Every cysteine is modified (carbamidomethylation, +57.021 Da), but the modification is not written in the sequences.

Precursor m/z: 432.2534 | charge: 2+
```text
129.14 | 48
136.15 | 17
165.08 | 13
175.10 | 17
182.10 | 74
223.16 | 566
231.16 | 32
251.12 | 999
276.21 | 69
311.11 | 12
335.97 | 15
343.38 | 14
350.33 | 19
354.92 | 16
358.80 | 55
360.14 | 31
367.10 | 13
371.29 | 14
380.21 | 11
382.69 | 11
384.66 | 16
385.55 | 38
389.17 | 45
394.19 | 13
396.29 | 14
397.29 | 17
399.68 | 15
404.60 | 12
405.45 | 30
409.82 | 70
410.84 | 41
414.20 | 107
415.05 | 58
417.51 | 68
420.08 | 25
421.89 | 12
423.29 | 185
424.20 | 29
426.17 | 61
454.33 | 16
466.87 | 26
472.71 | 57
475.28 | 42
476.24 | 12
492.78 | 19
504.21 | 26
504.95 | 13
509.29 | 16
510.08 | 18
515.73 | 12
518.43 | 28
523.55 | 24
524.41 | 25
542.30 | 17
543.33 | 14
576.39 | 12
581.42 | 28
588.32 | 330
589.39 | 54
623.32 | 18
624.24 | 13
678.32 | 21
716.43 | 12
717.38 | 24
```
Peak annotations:
y5	588.32
p-H2O²⁺	423.29
b2	276.21
y6²⁺	358.80
y5 13C	589.39
y1-H2O	129.14
b3	389.17
y4	475.28
y3	360.14
b4	504.21
b6	717.38
y4 13C	476.24
Shortlist: {"FKIDNVK": 0.99}
Modifications: none | Formula: C40H66N10O11 | Calculated monoisotopic mass: 862.4913 Da | Precursor mass error: +1.1 ppm | Bond coverage: 5 of 6 | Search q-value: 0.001 | Source protein: Kininogen-1 (KNG1, P01042) | Species: Homo sapiens

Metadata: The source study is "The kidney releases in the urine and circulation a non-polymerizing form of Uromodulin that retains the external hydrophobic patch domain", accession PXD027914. Organism of origin: Homo sapiens. The sample: method: Orbitrap Fusion Lumos, chymotrypsin digest, CID. Proteolysis was carried out with chymotrypsin. Fragmented by CID. The fragment scans are low resolution (about ±0.5 m/z).